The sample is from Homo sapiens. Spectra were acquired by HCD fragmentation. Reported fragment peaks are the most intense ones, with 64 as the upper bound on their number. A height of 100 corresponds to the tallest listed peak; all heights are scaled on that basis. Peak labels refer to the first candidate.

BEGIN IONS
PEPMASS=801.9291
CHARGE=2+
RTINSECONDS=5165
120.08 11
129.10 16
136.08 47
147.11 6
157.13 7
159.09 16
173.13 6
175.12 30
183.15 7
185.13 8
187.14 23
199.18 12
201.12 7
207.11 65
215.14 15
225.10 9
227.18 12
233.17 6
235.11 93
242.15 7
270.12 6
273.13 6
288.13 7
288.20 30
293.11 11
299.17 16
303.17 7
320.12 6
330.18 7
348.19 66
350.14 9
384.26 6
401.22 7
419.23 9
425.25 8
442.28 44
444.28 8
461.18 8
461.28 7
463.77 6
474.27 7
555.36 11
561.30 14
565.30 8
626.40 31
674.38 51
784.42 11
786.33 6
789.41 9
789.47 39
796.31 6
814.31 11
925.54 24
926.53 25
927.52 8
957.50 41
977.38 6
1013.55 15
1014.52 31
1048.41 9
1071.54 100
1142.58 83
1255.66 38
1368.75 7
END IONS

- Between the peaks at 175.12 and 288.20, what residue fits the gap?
  Peak-to-peak difference 113.08; matches leucine or isoleucine (L/I), residue mass 113.08.

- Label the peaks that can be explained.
    175.12 y1
  288.20 y2
  474.27 y4
  561.30 y5
  674.38 y6
  789.41 y7
  957.50 y9
  1014.52 y10
  1071.54 y11
  1142.58 y12
  1255.66 y13
  1368.75 y14
  235.11 b2
  348.19 b3
  461.28 b4
  330.18 b3-H2O
  207.11 a2
  157.13 int. LA-CO
  173.13 int. LS-CO
  185.13 int. LA
  199.18 int. IL-CO
  201.12 int. LS
  227.18 int. IL
  242.15 int. LAG
  299.17 int. LAGG
  120.08 F immonium

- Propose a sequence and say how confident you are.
  SFILAGGPADLSGELR
Confidence in the match: 0.99

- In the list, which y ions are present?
  y1, y2, y4, y5, y6, y7, y9, y10, y11, y12, y13 and y14.

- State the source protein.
  Disks large homolog 3 (DLG3, Q92796), residues 412 to 427 (shared; other genes: 2).

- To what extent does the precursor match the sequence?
  Referenced to the computed m/z of 801.9279, the error is +1.5 ppm.